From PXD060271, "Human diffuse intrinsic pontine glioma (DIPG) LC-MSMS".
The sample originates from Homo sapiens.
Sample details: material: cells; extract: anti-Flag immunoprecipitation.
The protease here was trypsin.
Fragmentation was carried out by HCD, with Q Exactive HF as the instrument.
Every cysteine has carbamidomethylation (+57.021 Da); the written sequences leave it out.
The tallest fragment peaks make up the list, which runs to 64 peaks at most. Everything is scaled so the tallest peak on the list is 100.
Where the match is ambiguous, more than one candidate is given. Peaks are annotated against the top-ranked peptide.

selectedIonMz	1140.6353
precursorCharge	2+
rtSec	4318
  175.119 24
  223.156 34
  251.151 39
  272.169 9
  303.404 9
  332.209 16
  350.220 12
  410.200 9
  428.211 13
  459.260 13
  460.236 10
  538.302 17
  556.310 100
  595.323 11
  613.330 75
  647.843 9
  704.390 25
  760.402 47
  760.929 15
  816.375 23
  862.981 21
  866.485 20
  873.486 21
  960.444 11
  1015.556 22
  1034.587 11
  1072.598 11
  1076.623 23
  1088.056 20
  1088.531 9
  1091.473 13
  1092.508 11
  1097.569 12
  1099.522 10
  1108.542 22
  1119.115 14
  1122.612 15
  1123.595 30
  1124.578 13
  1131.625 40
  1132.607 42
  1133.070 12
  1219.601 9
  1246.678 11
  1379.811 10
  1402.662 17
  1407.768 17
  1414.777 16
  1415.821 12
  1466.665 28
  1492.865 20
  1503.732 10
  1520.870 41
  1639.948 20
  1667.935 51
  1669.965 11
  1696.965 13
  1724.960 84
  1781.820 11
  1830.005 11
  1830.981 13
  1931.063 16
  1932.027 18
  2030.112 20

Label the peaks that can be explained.
a2	223.156
b2	251.151
b3-H2O	332.209
b3	350.220
y5	459.260
y6-H2O	538.302
y6	556.310
y7-H2O	595.323
y7	613.330
b12^2	647.843
b13^2	704.390
y8	760.402
b14^2	760.929
b16^2	862.981
b8	866.485
y9	873.486
y20^2	1015.556
b10	1034.587
b11	1131.625
y11-NH3	1132.607
y12	1246.678
b13	1407.768
y14	1414.777
a14	1492.865
b14	1520.870
b15	1667.935
a16	1696.965
b16	1724.960
y18	1830.005
y19	1931.063
y20	2030.112

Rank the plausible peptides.
HIVTGTTRPAPYIIFGPPGTGK, almost certain, 99%

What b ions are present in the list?
b2, b3, b8, b10, b11, b12, b13, b14, b15 and b16.

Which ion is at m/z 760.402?
The peak at m/z 760.402 is the ion y8, which here means the last 8 residues (FGPPGTGK), charge 1+.

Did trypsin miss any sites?
None present.